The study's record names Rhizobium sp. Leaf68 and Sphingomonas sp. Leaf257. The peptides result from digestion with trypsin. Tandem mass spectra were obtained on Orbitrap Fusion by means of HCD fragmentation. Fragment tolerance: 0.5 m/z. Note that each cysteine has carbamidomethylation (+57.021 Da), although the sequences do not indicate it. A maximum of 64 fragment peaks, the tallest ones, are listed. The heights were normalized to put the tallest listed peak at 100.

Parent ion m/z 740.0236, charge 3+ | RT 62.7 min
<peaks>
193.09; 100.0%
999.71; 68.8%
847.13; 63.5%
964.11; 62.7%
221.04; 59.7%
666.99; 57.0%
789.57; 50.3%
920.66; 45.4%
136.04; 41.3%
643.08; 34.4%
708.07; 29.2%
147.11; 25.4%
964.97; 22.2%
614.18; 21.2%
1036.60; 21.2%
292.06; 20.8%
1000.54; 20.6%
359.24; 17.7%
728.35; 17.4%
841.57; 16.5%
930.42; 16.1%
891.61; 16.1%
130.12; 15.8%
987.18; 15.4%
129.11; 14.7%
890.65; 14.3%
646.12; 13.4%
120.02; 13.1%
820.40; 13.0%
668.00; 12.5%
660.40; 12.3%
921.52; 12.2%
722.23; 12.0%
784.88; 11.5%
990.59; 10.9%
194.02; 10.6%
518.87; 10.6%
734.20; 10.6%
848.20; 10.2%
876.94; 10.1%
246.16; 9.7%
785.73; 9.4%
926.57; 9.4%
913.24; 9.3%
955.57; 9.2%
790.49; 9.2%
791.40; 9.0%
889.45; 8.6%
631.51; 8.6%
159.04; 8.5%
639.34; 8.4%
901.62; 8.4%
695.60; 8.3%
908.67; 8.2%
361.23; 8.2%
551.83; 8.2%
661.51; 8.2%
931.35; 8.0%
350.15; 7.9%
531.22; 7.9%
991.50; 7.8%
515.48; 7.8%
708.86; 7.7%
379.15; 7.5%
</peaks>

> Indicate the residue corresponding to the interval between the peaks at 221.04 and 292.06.
Delta = 71.02; match: alanine (A) (residue mass 71.04).

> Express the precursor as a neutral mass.
Multiplying (m/z − 1.00728) by 3 gives a neutral mass of 2217.049 Da.

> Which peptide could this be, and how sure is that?
GYASFDYHQIGYREGDLVK
Certainty: firm

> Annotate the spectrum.
147.11 [y_1 +K], 246.16 [y_2 +V], 359.24 [y_3 +L], 531.22 [y_5 +GD], 660.40 [y_6 +E], 518.87 [y_9++ +GYR], 639.34 [y_11++ +QI], 708.07 [y_12++ +H], 789.57 [y_13++ +Y], 847.13 [y_14++ +D], 920.66 [y_15++ +F], 964.11 [y_16++ +S], 643.08 [y_16+++], 999.71 [y_17++ +A], 666.99 [y_17+++], 221.04 [b_2 +GY], 292.06 [b_3 +A], 379.15 [b_4 +S], 930.42 [b_16++], 987.18 [b_17++ +L], 129.11 [y_1-H2O], 990.59 [y_17-H2O++], 361.23 [b_4-H2O], 193.09 [a_2], 1036.60 [y_9 or b_18++], 734.20 [precursor-H2O+++], 120.02 [imm. F], 136.04 [imm. Y]

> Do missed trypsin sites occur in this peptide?
The sequence shows 1: after R13.